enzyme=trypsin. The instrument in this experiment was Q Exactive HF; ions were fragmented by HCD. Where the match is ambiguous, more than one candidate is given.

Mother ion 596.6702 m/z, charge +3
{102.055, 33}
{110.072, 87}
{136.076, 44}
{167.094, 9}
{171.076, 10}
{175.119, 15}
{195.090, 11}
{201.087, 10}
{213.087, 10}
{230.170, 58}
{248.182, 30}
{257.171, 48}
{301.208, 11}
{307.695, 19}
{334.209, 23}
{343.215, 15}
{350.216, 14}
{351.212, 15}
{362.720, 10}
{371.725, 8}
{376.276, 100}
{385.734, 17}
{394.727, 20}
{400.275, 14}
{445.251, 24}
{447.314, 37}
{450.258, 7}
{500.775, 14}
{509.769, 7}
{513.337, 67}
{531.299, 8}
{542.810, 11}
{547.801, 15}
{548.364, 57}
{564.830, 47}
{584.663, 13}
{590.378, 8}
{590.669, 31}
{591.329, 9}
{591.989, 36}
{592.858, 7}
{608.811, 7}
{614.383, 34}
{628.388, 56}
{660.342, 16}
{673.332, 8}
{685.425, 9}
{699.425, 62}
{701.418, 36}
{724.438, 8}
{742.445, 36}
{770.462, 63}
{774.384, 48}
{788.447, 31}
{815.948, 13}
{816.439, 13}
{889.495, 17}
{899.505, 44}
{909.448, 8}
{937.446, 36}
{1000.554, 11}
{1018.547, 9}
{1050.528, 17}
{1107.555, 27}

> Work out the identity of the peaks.
- y(1) +K(tmt), 376.28
- y(2) +H, 513.34
- y(2)^2, 257.17
- y(3) +T, 614.38
- y(3)^2, 307.70
- y(4) +S, 701.42
- y(4)^2, 351.21
- y(5) +S, 788.45
- y(5)^2, 394.73
- y(6) +T, 889.50
- y(6)^2, 445.25
- y(7) +E, 1018.55
- y(7)^2, 509.77
- b(1) +(tmt)-A, 301.21
- b(2) +V, 400.28
- b(4) +ID, 628.39
- b(5) +A, 699.43
- b(6) +A, 770.46
- b(7) +E, 899.51
- b(8) +T, 1000.55
- precursor-H2O^3, 590.67
- int. AE, 201.09
- immonium E, 102.06
- immonium H, 110.07
- whole tag, 230.17

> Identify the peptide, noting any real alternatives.
(tmt)-AVIDAAETSSTHK(tmt)
Certainty: confident, 99%

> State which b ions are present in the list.
b1, b2, b4, b5, b6, b7 and b8.

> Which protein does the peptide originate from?
E3 ubiquitin/ISG15 ligase TRIM25 (Trim25, Q6P7B3), residues 249 to 261.

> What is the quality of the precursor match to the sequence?
Expected m/z 596.6683; deviation +3.2 ppm.

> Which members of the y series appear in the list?
y1, y2, y3, y4, y5, y6 and y7.